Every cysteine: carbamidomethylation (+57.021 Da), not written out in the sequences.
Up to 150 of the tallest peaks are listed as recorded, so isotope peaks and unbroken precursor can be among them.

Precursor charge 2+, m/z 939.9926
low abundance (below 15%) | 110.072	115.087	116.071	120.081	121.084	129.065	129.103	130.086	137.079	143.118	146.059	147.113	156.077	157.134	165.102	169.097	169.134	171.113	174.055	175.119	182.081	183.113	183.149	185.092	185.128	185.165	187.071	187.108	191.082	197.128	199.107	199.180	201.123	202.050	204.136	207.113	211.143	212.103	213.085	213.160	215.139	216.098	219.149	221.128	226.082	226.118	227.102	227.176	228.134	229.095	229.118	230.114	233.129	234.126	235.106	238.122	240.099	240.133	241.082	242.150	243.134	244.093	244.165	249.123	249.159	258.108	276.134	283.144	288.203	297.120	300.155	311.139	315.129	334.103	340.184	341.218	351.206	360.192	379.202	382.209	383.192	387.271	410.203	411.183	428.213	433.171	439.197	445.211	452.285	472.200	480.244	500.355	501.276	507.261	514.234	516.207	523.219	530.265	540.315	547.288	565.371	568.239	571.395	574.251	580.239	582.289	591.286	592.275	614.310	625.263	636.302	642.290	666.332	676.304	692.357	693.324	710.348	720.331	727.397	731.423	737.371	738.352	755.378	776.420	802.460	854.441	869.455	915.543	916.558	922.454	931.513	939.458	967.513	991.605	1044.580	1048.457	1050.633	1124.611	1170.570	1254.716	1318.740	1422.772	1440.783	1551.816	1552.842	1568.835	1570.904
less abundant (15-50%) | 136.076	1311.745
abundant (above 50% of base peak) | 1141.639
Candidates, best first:
1) YFQEGLPELACALVLR: 99%
PTMs: only the fixed ones
Theoretical neutral mass: 1877.9710 Da
Mass error: -0.2 ppm
Intensity explained: 71%
Bond coverage: 14 of 15
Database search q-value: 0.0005
Residues whose order the peaks leave open: Y1-F2
Peak annotations:
120.08 → imm F
121.08 → imm F iso1
136.08 → imm Y
137.08 → imm Y iso1
143.12 → int GL-CO
157.13 → int LA-CO
171.11 → int GL
175.12 → y1
183.15 → int LP-CO
185.13 → int LA
185.17 → int LV-CO
187.07 → int EG
199.11 → int PE-CO
211.14 → int LP
213.16 → int LV
215.14 → int EL-CO
227.10 → int PE
230.11 → int QE-CO
240.10 → int QE-H2O
243.13 → int EL
258.11 → int QE
276.13 → int FQ
283.14 → a2
288.20 → y2
297.12 → int QEG-H2O
300.16 → int EGL
311.14 → b2
315.13 → int QEG
340.18 → int LPE
387.27 → y3
428.21 → int QEGL
439.20 → b3
500.36 → y4
568.24 → b4
571.40 → y5
625.26 → b5
642.29 → int PELACA
710.35 → a6
720.33 → b6-H2O
731.42 → y6
738.35 → b6
776.42 → y14-NH3^2+
802.46 → y7
915.54 → y8
1044.58 → y9
1124.61 → y10-NH3
1141.64 → y10
1254.72 → y11
1311.75 → y12
1422.77 → y13-H2O
1440.78 → y13
1551.82 → y14-NH3
1568.84 → y14

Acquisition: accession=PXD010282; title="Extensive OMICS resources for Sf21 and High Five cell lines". The study covers Spodoptera frugiperda and Trichoplusia ni. Sample conditions: strain: Sf21; material: cells; extract: tryptic peptides, high pH reversed-phase prefractionated; method: MaxQuant Andromeda peak list, HCD FTMS. Digested with trypsin. Peaks come from MaxQuant's processed lists, in which most multiply charged fragments are given as 1+.